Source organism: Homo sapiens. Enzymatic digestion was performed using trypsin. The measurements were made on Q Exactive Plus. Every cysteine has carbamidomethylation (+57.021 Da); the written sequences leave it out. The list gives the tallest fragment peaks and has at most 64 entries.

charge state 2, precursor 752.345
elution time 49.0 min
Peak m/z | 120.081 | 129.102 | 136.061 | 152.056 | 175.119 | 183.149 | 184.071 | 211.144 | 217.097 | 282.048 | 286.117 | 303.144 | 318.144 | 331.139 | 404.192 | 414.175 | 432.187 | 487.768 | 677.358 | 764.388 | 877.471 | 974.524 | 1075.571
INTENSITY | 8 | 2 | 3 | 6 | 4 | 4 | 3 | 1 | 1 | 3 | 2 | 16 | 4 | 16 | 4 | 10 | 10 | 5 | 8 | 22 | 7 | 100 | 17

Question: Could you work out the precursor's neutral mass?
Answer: In daltons, 1502.675, from (m/z − 1.00728) × 2.

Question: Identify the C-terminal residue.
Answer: The residue is arginine (R).

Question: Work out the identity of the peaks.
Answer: 175.119 = y1 +R | 677.358 = y6 | 764.388 = y7 +S | 877.471 = y8 +L | 974.524 = y9 +P | 487.768 = y9^2+ | 1075.571 = y10 +T | 282.048 = b2 +NS[Phospho] | 184.071 = b2-H3PO4 | 331.139 = b3-H3PO4 | 432.187 = b4-H3PO4 | 183.149 = int(PL-CO) | 211.144 = int(PL) | 120.081 = imm(F)

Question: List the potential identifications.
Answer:
* NS[Phospho]FTPLSSSNTIR (prob. 99%)

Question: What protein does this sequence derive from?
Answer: 6-phosphofructo-2-kinase/fructose-2,6-bisphosphatase 2 (PFKFB2, O60825), residues 465 to 477.

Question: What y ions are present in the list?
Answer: y1, y6, y7, y8, y9 and y10.

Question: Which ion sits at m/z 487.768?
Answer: It is y9^2+ at m/z 487.768: the last 9 residues (PLSSSNTIR), charge 2+.